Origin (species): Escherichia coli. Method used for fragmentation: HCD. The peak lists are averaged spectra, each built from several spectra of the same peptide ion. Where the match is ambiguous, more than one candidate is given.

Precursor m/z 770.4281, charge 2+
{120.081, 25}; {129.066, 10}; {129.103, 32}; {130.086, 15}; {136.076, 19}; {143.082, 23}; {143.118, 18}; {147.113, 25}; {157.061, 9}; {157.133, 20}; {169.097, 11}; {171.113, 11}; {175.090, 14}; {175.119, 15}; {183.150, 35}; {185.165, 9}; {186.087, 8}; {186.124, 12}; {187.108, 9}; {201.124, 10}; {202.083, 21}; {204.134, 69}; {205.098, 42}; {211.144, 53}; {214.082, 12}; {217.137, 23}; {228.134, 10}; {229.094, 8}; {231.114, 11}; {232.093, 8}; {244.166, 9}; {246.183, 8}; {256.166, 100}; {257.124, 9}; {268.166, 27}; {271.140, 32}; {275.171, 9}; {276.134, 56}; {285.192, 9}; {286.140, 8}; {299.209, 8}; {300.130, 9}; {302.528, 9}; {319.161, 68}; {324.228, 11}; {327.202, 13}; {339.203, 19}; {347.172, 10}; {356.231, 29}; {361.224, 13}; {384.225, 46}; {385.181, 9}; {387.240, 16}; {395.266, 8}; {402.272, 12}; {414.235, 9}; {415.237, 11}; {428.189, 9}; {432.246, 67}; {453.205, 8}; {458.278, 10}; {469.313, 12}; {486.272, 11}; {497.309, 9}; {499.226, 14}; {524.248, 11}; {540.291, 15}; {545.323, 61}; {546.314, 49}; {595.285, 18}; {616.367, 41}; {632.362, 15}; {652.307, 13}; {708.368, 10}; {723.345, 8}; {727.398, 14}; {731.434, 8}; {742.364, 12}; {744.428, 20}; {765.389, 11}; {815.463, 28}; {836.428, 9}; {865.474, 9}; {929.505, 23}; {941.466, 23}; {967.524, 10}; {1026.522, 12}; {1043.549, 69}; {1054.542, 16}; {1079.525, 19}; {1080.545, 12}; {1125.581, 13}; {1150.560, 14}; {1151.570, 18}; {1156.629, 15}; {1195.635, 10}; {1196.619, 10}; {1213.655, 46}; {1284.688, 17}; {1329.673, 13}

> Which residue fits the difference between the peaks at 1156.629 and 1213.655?
The two peaks differ by 57.026; this matches glycine (G), residue mass 57.021.

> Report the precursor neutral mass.
Neutral mass = 2 × (m/z − 1.00728) = 1538.842 Da.

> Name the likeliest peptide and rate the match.
AALAGINNAQAIIDGK
Posterior probability: 99%

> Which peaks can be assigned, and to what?
129.07 -> internal AG, 129.10 -> y(1)-H2O, 130.09 -> y(1)-NH3, 143.08 -> b(2), 143.12 -> internal GI-CO, 147.11 -> y(1), 171.11 -> internal GI, 186.09 -> internal NA, 186.12 -> y(2)-H2O, 187.11 -> y(2)-NH3, 204.13 -> y(2), 228.13 -> internal IN, 229.09 -> internal NN, 256.17 -> b(3), 271.14 -> internal AQA, 286.14 -> internal IDG, 299.21 -> a(4), 300.13 -> internal NNA, 319.16 -> y(3), 327.20 -> b(4), 356.23 -> a(5), 384.23 -> b(5), 385.18 -> internal NAQA, 414.24 -> y(4)-H2O, 428.19 -> internal NNAQ, 432.25 -> y(4), 469.31 -> a(6), 497.31 -> b(6), 616.37 -> y(6), 708.37 -> b(8)-NH3, 727.40 -> y(7)-NH3, 744.43 -> y(7), 815.46 -> y(8), 929.51 -> y(9), 1026.52 -> y(10)-NH3, 1043.55 -> y(10), 1156.63 -> y(11), 1195.64 -> y(12)-H2O, 1196.62 -> y(12)-NH3, 1213.66 -> y(12), 1284.69 -> y(13)